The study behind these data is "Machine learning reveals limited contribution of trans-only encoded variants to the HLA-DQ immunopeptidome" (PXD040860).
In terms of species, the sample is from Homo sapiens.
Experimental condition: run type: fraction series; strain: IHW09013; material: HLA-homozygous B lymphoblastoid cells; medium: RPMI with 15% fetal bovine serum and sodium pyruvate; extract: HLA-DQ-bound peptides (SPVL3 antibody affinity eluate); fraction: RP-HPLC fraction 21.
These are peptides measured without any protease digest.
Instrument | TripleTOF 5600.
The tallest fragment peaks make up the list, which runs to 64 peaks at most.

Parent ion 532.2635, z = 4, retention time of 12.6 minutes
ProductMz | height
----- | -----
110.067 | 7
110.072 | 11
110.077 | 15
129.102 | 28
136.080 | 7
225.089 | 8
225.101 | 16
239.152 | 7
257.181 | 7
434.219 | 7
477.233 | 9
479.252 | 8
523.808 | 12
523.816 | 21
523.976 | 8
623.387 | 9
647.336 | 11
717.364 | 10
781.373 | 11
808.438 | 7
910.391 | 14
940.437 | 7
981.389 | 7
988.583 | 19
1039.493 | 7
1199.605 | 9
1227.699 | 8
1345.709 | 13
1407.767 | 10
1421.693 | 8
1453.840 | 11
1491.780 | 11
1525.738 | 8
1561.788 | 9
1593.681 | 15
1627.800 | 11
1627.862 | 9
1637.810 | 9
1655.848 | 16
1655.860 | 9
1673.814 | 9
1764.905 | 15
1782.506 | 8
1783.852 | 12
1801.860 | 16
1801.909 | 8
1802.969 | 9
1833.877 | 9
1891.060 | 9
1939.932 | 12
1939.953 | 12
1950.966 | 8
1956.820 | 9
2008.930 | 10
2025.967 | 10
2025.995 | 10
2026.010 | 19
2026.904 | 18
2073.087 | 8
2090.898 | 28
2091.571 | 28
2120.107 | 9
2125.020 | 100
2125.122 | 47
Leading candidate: VSHFFRELAEEKREGYE (90%)
PTMs: none
Theoretical neutral mass: 2125.0229 Da
Matched intensity: 15%
Cleavages seen: 6 of 16
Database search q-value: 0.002
Taxon: Homo sapiens
Residues whose order the peaks leave open: H3-F4, F5-A9, K12-E17
Assigned peaks: y6 (781.37), y7 (910.39), y8 (1039.49), y13 (1655.85), y15 (1939.93), y15+++ (647.34), y16 (2026.90), y13-H2O (1637.81), y16-H2O (2008.93), b10-NH3 (1199.61), imm(H) (110.07)